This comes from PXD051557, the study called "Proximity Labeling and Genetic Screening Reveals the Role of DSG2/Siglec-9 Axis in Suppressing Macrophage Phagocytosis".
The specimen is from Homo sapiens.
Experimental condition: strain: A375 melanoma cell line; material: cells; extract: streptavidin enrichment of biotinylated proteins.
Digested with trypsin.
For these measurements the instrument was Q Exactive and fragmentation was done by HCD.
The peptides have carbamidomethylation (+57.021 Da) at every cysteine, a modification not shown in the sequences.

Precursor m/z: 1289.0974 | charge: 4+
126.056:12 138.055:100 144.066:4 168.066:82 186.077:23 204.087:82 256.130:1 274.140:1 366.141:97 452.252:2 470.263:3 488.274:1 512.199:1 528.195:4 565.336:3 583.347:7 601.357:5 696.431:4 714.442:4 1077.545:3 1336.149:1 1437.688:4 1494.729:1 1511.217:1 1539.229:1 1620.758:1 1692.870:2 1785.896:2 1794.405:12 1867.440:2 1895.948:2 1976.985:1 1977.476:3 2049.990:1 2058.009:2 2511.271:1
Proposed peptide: unassigned
Neutral mass: 5152.360 Da